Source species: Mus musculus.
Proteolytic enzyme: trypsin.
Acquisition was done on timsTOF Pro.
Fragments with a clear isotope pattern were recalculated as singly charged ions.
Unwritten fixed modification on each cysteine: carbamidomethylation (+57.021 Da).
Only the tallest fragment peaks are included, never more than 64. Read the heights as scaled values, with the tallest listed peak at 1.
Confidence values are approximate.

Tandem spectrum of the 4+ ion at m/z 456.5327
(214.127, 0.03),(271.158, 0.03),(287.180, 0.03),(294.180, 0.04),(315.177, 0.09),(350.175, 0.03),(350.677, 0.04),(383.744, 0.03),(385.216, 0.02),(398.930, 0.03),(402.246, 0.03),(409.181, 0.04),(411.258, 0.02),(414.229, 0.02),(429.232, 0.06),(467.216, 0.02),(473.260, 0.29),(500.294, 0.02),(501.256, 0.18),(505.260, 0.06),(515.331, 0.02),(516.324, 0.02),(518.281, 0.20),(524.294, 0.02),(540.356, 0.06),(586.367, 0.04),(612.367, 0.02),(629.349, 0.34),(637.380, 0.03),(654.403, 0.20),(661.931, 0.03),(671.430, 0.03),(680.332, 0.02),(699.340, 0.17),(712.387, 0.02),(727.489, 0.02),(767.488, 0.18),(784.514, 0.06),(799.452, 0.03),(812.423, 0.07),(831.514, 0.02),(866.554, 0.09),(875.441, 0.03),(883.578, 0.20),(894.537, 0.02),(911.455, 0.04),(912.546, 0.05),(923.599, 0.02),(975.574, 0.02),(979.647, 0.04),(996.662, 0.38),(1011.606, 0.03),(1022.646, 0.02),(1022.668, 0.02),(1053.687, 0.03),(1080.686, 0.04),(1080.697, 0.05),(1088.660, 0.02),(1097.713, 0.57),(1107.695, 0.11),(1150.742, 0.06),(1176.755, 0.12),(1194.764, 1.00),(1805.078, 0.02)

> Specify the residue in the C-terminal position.
Arginine, written R.

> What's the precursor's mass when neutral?
1822.102 Da, where the mass equals 4 times (m/z − 1.00728).

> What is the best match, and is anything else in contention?
GRTWKPTLVILRINR
Confidence: very strong, 99%
Not ruled out: none in contention

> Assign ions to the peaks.
214.127 -> b2+; 287.180 -> a3+; 315.177 -> b3+; 385.216 -> y3-NH3+; 398.930 -> y10+++; 402.246 -> y3+; 411.258 -> internal PTLV; 414.229 -> b7++; 473.260 -> a4+; 501.256 -> b4+; 540.356 -> y9-H2O++; 629.349 -> b5+; 654.403 -> y5-NH3+; 661.931 -> y11++; 671.430 -> y5+; 767.488 -> y6-NH3+; 784.514 -> y6+; 866.554 -> y7-NH3+; 883.578 -> y7+; 979.647 -> y8-NH3+; 996.662 -> y8+; 1080.686 -> y9-NH3+; 1097.713 -> y9+; 1176.755 -> y10-H2O+; 1194.764 -> y10+